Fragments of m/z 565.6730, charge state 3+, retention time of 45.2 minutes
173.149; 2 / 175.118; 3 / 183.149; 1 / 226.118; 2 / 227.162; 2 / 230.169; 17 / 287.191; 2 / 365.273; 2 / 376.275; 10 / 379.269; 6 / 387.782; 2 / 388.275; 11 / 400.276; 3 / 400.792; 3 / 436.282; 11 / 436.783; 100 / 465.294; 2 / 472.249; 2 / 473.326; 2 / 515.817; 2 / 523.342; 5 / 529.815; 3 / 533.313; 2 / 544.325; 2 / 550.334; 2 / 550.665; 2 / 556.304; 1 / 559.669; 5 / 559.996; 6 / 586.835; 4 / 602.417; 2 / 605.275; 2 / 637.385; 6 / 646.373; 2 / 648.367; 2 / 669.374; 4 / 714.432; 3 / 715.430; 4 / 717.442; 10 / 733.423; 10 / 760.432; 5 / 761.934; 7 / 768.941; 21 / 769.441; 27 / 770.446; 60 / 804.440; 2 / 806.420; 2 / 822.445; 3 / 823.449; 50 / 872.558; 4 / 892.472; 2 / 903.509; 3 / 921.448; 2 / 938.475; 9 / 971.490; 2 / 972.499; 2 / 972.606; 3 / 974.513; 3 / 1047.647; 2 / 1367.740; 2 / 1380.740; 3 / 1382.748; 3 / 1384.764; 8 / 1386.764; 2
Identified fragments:
y1 376.275
y2 523.342
y3 637.385
y5 823.449
y6 938.475
y7²⁺ 648.367
b1 287.191
b2 400.276
b3²⁺ 379.269
b4 872.558
b4²⁺ 436.783
b5²⁺ 465.294
b6²⁺ 529.815
b7²⁺ 586.835
y5-NH3 806.420
y6-NH3 921.448
prec-H2O³⁺ 559.669
prec-NH3³⁺ 559.996
whole tag 230.169
Putative IDs: {"(+229.16)-GLK(+229.16)N(+0.98)GENFK(+229.16)": "almost certain"}
Modifications: a TMT 6/10/11-plex tag on the N-terminus, a TMT 6/10/11-plex tag on K3, deamidation on N4 and a TMT 6/10/11-plex tag on K9
Chemical formula: C68[13C]12H130N15[15N]3O21
Mass error: +0.0 ppm
Share of listed intensity explained: 49%
Bond coverage: 8 of 8
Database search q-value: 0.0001
Observed mass: 1693.997 Da

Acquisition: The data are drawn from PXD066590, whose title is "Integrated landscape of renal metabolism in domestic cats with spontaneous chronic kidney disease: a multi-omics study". Sampled organism(s): Felis catus. The sample: material: kidney cortex. Enzyme: trypsin. MS/MS acquired on Orbitrap Fusion Lumos.